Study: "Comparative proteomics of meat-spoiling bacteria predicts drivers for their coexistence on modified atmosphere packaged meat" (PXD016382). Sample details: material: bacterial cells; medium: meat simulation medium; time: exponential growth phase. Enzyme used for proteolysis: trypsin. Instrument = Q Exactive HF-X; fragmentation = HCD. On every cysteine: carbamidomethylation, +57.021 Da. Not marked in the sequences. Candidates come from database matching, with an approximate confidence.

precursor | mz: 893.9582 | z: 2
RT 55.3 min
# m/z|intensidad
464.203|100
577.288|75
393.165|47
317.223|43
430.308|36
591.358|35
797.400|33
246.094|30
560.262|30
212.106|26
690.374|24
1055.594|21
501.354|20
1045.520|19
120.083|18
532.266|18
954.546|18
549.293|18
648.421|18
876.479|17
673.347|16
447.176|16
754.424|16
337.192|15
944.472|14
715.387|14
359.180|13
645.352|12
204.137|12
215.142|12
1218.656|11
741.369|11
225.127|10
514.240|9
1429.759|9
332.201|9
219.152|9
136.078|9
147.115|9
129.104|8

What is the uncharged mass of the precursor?
Evaluating 2 × (m/z − 1.00728) gives 1785.902 Da.

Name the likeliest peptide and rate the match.
ELDPNYTSLYPYLAK
Probability: 0.99

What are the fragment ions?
{"y1": 147.115, "y5": 591.358, "y6": 754.424, "y8": 954.546, "y9": 1055.594, "y10": 1218.656, "y12": 1429.759, "y12 2+": 715.387, "y1-H2O": 129.104, "b2-H2O": 225.127, "a2": 215.142, "imm(Y)": 136.078}